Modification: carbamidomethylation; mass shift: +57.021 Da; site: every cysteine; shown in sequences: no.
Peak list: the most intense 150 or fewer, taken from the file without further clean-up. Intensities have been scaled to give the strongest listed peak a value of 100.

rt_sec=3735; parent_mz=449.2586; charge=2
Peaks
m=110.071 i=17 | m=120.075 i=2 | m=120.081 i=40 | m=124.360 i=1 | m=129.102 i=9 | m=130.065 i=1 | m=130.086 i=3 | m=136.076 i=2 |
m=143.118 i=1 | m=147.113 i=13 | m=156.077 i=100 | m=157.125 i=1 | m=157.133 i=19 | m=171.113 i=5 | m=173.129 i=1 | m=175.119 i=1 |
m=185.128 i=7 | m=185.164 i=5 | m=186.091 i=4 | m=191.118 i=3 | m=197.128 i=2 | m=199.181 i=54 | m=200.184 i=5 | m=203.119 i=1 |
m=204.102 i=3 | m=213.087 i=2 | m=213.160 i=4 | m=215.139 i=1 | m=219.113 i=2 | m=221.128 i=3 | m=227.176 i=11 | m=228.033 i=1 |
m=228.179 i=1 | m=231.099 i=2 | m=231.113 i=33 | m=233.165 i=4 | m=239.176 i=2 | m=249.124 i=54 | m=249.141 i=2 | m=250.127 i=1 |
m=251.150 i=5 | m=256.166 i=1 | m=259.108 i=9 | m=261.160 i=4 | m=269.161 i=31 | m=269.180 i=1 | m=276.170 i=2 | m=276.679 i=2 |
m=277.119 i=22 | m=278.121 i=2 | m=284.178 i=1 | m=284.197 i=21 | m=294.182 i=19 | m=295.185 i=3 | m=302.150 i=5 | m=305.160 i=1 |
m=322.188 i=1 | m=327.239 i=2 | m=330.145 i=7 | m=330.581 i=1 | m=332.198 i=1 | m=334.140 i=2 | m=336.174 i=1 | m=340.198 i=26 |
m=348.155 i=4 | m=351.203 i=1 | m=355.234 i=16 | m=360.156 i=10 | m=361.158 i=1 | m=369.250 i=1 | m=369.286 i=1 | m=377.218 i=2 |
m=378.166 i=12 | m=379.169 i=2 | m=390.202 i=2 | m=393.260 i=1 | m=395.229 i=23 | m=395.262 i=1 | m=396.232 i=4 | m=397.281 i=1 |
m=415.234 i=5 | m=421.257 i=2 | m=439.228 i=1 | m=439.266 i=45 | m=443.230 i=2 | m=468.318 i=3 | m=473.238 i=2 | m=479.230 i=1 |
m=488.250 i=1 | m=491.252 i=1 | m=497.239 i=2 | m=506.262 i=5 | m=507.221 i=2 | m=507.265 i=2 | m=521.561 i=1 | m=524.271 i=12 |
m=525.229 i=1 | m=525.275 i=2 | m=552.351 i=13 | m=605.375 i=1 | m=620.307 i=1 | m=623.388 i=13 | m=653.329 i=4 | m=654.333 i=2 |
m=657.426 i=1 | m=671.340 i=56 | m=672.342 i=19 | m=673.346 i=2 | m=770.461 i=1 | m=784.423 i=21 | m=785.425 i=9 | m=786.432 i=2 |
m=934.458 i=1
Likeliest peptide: LLFETFK - 99%
Mods: none
Molecular formula: C45H68N8O11
Theoretical neutral mass: 896.5008 Da
Error: +2.1 ppm
Cleavages seen: 6 of 6
Observed mass: 896.503 Da
Fragment ions:
y5 671.340
a2 199.181
imm. F 120.081
y3 395.229
y6 784.423
y5 13C 672.342
y2 294.182
y1 147.113
y4 524.271
int FET 378.166
b2 227.176
int FET-H2O 360.156
y1-H2O 129.102
y6 13C 785.425
y4-H2O 506.262
a2 13C 200.184
y5-H2O 653.329
y3 13C 396.232
y1-NH3 130.086
y2 13C 295.185
y4 13C 525.275
y5 13C2 673.346
y2-H2O 276.170
int FET 13C 379.169
y5-H2O 13C 654.333
y6 13C2 786.432
int LFE 390.202
y4-H2O 13C 507.265
y3-H2O 377.218
b2 13C 228.179
int FET-H2O 13C 361.158
int LFET 491.252
y5^2 336.174

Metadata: Enzyme used for proteolysis: trypsin. The spectra come from Orbitrap Exploris 480, and fragmentation was by HCD.